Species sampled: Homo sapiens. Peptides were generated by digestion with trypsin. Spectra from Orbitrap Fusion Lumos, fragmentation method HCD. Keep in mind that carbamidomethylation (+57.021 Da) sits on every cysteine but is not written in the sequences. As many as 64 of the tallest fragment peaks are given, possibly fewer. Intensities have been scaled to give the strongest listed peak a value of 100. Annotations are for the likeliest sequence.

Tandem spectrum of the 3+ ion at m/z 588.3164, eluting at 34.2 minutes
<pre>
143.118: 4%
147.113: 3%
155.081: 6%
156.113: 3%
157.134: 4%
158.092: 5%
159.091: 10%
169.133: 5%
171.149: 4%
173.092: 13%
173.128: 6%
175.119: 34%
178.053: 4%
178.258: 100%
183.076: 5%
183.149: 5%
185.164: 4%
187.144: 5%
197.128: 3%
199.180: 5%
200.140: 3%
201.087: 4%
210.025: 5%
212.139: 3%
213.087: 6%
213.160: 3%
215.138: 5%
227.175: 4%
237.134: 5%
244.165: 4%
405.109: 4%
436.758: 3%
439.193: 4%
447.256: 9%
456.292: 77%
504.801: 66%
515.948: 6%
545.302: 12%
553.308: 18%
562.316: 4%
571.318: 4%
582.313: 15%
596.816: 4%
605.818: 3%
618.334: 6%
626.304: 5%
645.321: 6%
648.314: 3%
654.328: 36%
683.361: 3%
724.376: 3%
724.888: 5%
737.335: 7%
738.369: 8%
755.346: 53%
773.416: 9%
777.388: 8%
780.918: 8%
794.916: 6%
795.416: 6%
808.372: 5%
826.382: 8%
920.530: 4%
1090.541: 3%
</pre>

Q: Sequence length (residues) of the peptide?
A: Residue count: 15.

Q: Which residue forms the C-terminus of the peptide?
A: Arginine [R].

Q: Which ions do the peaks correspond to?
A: 175.119 y1, 456.292 y4, 571.318 y5, 504.801 y9 2+, 562.316 y10 2+, 545.302 y14 3+, 201.087 b2, 755.346 b6, 826.382 b7, 596.816 b10 2+, 654.328 b11 2+, 738.369 b13 2+, 794.916 b14 2+, 158.092 y1-NH3, 553.308 y5-H2O, 920.530 y8-NH3, 724.888 y12-NH3 2+, 773.416 y13-NH3 2+, 183.076 b2-H2O, 737.335 b6-H2O, 808.372 b7-H2O, 645.321 b11-H2O 2+, 173.092 a2, 582.313 p-H2O 3+, 213.087 internal-DP, 626.304 internal-PRWDA, 159.091 Imm-W, 795.416 b14 2+ isotope

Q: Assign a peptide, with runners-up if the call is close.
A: EAPRWDAPLRDPALR (prob. 99%)